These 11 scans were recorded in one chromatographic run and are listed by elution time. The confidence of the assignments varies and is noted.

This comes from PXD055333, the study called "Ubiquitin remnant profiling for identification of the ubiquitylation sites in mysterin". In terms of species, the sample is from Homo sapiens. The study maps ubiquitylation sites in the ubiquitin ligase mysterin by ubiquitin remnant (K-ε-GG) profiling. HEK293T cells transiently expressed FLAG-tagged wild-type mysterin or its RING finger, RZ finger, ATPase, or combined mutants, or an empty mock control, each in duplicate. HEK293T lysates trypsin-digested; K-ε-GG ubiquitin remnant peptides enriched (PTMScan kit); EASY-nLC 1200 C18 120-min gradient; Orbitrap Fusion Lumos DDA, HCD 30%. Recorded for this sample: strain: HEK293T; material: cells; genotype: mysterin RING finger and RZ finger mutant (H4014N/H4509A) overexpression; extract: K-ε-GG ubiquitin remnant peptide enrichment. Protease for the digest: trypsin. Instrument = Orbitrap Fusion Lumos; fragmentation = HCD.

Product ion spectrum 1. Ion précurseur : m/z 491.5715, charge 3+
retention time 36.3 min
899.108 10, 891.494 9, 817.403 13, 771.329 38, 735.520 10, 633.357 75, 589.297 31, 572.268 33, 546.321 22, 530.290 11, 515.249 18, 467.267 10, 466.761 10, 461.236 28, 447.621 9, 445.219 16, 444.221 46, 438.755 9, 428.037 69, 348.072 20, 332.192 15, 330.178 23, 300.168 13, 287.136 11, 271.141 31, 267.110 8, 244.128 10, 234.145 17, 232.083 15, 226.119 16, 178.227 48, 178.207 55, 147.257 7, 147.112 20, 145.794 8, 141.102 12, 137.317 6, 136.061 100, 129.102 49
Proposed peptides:
1. SK[GG]NPDDLQEANK - 99%
Theoretical neutral mass: 1471.6903 Da; Bond coverage: 9 of 11; Protein match: ADP-ribosylation factor-binding protein GGA3 (GGA3, Q9NZ52); Location: 184-195
Peak assignments: 129.102 [y1-H2O], 147.112 [y1], 244.128 [y2-NH3], 271.141 [b4²⁺], 330.178 [b2], 332.192 [y3], 444.221 [b3], 461.236 [y4], 515.249 [y9²⁺], 572.268 [y10²⁺], 589.297 [y5], 771.329 [b6], 817.403 [y7]

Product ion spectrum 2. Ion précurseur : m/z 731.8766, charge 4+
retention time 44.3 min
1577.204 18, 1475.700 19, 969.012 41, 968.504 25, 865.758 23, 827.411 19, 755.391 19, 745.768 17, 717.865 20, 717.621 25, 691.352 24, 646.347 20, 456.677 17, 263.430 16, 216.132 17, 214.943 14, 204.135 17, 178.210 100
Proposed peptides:
1. KSDLDTSK[GG]PLSEKPITHKVEEEDGK - 30%
2. K[GG]SDLDTSKPLSEKPITHKVEEEDGK - 30%
3. none of these - 40%
Peak assignments, assuming the first: 204.135 [y2], 216.132 [b2], 691.352 [y12²⁺], 755.391 [y13²⁺], 968.504 [y17²⁺], 969.012 [y17²⁺ iso1]

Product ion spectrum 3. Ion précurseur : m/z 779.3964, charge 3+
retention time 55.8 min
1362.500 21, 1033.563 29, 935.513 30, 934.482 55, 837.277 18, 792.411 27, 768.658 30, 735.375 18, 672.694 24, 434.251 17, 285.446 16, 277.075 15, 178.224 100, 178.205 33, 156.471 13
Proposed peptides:
1. QKDTEPTNFK[GG]VAAGTLDASTK - 45%
2. QK[GG]DTEPTNFKVAAGTLDASTK - 15%
3. none of these - 40%
Peak assignments, assuming the first: 735.375 [y7], 792.411 [y8], 934.482 [y10], 1033.563 [y11]

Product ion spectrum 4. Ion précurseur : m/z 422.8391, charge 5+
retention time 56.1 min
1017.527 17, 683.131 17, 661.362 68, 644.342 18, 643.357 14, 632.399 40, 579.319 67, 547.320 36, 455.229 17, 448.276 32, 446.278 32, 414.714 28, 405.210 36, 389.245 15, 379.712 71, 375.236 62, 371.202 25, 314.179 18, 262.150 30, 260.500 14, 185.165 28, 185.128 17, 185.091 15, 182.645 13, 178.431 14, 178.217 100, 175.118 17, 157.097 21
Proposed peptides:
1. LAVLKYYK[GG]VDENGKISR - 45%
2. LAVLK[GG]YYKVDENGKISR - 35%
3. LAVLKYYKVDENGK[GG]ISR - 10%
Protein match: Ubiquitin-ribosomal protein eS31 fusion protein (RPS27A, P62979); Location: 100-116
Peak assignments, assuming the first: 175.118 [y1], 185.128 [b2], 262.150 [y2], 375.236 [y3], 455.229 [internal-KYY], 547.320 [b8²⁺], 579.319 [b14³⁺], 1017.527 [y9]

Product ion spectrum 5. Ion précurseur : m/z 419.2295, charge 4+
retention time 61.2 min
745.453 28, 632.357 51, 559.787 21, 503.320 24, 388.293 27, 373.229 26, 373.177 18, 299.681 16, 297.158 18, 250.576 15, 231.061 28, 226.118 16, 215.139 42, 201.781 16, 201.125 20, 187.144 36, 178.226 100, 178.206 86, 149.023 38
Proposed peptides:
1. LEK[GG]TIDDLEDKLK - 90%
Theoretical neutral mass: 1672.8883 Da; Bond coverage: 4 of 12; Protein match: Isoform 2 of Tropomyosin alpha-3 chain (TPM3, P06753-2); Location: 213-225
Peak assignments: 215.139 [a2], 373.229 [y6²⁺], 388.293 [y3], 503.320 [y4], 632.357 [y5], 745.453 [y6]

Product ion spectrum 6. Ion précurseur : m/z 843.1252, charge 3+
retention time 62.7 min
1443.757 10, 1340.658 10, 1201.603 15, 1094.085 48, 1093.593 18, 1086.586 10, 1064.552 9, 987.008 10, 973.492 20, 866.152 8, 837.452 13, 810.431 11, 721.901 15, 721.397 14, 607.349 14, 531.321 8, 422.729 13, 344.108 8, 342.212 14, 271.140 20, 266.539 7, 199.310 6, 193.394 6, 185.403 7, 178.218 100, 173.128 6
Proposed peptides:
1. VK[GG]TLTGKEIEIDIEPTDKVER - 90%
Theoretical neutral mass: 2526.3541 Da; Bond coverage: 8 of 20; Protein match: Ubiquitin-like protein NEDD8 (NEDD8, Q15843); Location: 5-25
Peak assignments: 342.212 [b2], 422.729 [y7²⁺], 531.321 [y4], 607.349 [b10²⁺], 721.397 [b12²⁺], 721.901 [b12²⁺ iso1], 837.452 [p-NH3³⁺], 973.492 [y8], 1086.586 [y9], 1093.593 [y19²⁺], 1201.603 [y10], 1443.757 [y12]

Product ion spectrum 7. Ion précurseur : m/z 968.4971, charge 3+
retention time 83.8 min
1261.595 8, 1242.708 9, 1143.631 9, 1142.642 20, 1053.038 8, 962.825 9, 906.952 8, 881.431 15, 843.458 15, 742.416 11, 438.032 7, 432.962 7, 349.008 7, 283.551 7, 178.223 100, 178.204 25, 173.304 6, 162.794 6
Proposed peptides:
1. K[GG]QDEWIKFDDDKVSIVTPEDILR - 30%
2. KQDEWIKFDDDK[GG]VSIVTPEDILR - 15%
3. KQDEWIK[GG]FDDDKVSIVTPEDILR - 10%
4. none of these - 45%
Peak assignments, assuming the first: 742.416 [y6], 843.458 [y7], 881.431 [b13²⁺], 962.825 [p-NH3³⁺], 1142.642 [y10]

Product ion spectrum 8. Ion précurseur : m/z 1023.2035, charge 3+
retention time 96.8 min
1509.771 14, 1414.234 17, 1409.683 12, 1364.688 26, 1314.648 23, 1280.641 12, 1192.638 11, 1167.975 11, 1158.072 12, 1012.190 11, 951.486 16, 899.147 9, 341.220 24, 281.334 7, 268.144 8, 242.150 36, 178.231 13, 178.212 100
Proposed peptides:
1. LQVVAK[GG]DIADTYKVETDIIVADFSSGR - 80%
2. LQVVAKDIADTYK[GG]VETDIIVADFSSGR - 5%
Protein match: Inactive hydroxysteroid dehydrogenase-like protein 1 (HSDL1, Q3SXM5); Location: 104-130
Peak assignments, assuming the first: 242.150 [b2], 341.220 [b3], 951.486 [y9], 1158.072 [y21²⁺], 1280.641 [y12], 1314.648 [y23²⁺], 1409.683 [y13]

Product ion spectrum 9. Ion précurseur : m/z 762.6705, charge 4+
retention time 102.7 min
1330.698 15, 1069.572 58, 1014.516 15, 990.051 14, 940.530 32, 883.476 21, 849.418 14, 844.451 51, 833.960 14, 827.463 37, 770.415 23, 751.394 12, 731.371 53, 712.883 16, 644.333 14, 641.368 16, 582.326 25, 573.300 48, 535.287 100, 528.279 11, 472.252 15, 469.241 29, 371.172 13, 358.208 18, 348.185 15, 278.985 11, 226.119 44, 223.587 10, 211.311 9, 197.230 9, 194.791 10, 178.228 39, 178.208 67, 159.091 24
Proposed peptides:
1. NADKVLELMNK[GG]LLSPVVPQISAPQSNK - 90%
Theoretical neutral mass: 3046.6485 Da; Bond coverage: 12 of 26; Protein match: Nuclear pore complex protein Nup93 (NUP93, Q8N1F7); Location: 634-660
Peak assignments: 226.119 [internal-PQ], 348.185 [y3], 528.279 [b5], 535.287 [y10²⁺], 573.300 [y5], 641.368 [b6], 644.333 [y6], 731.371 [y7], 770.415 [b7], 833.960 [b14-NH3²⁺], 844.451 [y8], 883.476 [b8], 940.530 [b16²⁺], 990.051 [b17²⁺], 1014.516 [b9], 1069.572 [y10]

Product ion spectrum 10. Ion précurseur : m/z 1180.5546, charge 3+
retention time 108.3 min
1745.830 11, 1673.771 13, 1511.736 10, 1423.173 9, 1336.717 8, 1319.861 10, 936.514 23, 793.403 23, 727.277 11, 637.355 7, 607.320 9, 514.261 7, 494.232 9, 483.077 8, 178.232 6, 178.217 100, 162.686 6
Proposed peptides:
1. DLQHIWPFM[Oxidation]YGDYIAYDC[Carbamidomethyl]WLGK[GG]VYDLK - 60%
2. none of these - 40%
Peak assignments: 494.232 [b4], 607.320 [b5], 637.355 [y5], 727.277 [internal-PFM[Oxidation]YGD], 793.403 [b6], 936.514 [y7], 1673.771 [y12]

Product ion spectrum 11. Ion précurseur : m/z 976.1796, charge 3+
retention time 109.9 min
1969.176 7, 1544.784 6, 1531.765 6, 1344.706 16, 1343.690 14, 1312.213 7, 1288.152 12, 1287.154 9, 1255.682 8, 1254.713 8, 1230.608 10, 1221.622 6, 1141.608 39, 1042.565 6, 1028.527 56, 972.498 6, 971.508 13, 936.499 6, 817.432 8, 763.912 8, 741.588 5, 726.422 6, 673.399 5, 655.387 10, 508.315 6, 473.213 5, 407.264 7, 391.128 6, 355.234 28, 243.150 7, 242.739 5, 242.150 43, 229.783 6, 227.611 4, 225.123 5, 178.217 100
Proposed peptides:
1. IQLINNMLDKVNEM[Oxidation]IIGGGMAFTFLK - 55%
2. IQLINNM[Oxidation]LDKVNEMIIGGGMAFTFLK - 35%
Protein match: Phosphoglycerate kinase 1 (PGK1, P00558); Location: 221-246
Peak assignments, assuming the first: 225.123 [b2-NH3], 242.150 [b2], 355.234 [b3], 391.128 [internal-NEM[Oxidation]], 407.264 [y3], 508.315 [y4], 655.387 [y5], 726.422 [y6], 936.499 [y17²⁺], 971.508 [y9], 1028.527 [y10], 1141.608 [y11], 1254.713 [y12]